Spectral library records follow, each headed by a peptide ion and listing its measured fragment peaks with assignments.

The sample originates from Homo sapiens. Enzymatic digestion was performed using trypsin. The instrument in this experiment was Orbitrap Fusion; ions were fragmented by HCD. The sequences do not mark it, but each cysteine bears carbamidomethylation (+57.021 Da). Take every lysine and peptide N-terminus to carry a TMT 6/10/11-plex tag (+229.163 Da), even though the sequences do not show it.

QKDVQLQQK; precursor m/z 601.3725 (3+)
173.149:98
230.169:999 [whole tag]
276.165:136
315.258:167
343.253:227
376.274:361 [y1]
415.759:668 [b3^2]
430.286:162
465.295:126 [b4^2]
473.328:290
504.333:188 [y2]
515.327:130
529.322:371 [b5^2]
530.344:178
558.342:262
575.373:68
585.866:106 [b6^2]
595.697:125 [precursor-NH3^3]
615.361:81 [y3-NH3]
626.369:236
627.365:140
632.389:177 [y3]
643.395:385
649.895:86 [b7^2]
722.945:72 [y8^2]
728.417:75
745.475:119 [y4]
814.482:80
822.495:177
822.993:235
830.519:76 [b3]
858.483:138
873.536:69 [y5]
972.601:109 [y6]
1042.616:67
1043.615:69
1044.606:88
1045.610:112
1046.606:184
1057.646:66 [b5]
Confidence: firm

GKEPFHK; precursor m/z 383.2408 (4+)
120.081:141 [imm(F)]
136.076:39
156.076:61
206.659:93
220.657:238
226.260:118
230.170:648 [whole tag]
237.168:150
248.180:36
257.170:282 [y2^2]
308.730:97
315.260:62
322.728:307 [b2^2]
323.717:57
343.254:881
358.220:39
372.215:80
373.252:480
375.271:46
376.275:976 [y1]
386.275:77
386.750:52
387.249:999 [b3^2]
405.227:43
413.780:48
435.775:260 [b4^2]
440.305:138
450.798:44
458.610:42
460.261:77
473.328:637
491.302:44
494.810:42
495.313:617
509.311:260 [b5^2]
513.334:320 [y2]
558.344:48
578.335:40
660.398:42 [y3]
832.492:66
Confidence: firm

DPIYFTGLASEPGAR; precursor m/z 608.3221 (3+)
120.080:999 [imm(F)]
136.075:668 [imm(Y)]
141.065:43
143.117:60
155.081:50 [internal PG]
175.118:184 [y1]
226.119:67 [internal PGA]
226.270:161
230.170:141 [whole tag]
231.113:114
243.144:51
248.179:84
264.173:59
283.144:43
340.198:62
345.196:334 [b1]
383.203:312 [y4-NH3]
394.176:75
400.229:753 [y4]
442.249:195 [b2]
474.757:54
489.266:72
503.267:96
527.337:191 [a3]
529.271:59 [y5]
554.335:60
555.333:790 [b3]
581.357:47
616.301:348 [y6]
669.327:57 [y7-H2O]
687.339:391 [y7]
690.403:173 [a4]
718.395:816 [b4]
747.386:65
800.431:89 [y8]
857.442:229 [y9]
865.466:157 [b5]
958.494:121 [y10]
966.515:43 [b6]
1023.536:238 [b7]
Confidence: firm